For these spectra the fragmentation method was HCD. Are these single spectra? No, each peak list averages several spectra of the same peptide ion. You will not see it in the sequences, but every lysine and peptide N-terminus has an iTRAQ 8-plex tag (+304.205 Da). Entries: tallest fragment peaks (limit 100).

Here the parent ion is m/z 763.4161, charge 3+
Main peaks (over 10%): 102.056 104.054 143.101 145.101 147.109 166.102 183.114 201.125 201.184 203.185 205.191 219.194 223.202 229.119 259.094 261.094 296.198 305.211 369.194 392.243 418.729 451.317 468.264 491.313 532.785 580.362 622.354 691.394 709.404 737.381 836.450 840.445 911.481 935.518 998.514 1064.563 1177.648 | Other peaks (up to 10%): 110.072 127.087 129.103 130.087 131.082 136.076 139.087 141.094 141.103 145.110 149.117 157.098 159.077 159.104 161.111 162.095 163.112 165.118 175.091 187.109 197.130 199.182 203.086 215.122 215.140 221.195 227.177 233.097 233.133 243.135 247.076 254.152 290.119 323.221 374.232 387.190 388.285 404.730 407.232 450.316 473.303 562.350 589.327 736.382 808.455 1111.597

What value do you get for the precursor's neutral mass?
2287.226 Da, i.e. (m/z − 1.00728) × 3.

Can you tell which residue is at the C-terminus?
Lysine, written K.

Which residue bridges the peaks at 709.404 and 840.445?
They sit 131.041 apart, and that matches methionine (M) (residue mass 131.040).

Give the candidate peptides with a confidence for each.
SVMDVVELISAMEEK - 99%

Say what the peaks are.
451.317 y1 | 580.362 y2 | 709.404 y3 | 840.445 y4 | 911.481 y5 | 998.514 y6 | 1111.597 y7 | 392.243 b1 | 491.313 b2 | 622.354 b3 | 737.381 b4 | 836.450 b5 | 935.518 b6 | 1064.563 b7 | 1177.648 b8 | 562.350 y2-18 | 691.394 y3-18 | 473.303 b2-18 | 808.455 a5 | 131.082 SA-28 internal | 159.077 SA internal | 175.091 AM-28 internal | 183.114 IS-18 internal | 199.182 LI-28 internal | 201.125 IS internal | 203.086 AM internal | 215.140 EL-28 internal | 227.177 LI internal | 229.119 VE internal | 233.097 ME-28 internal | 243.135 EL internal | 247.076 MD internal | 259.094 EE internal | 261.094 ME internal | 290.119 SAM internal | 102.056 Imm-E | 104.054 Imm-M | 305.211 intact tag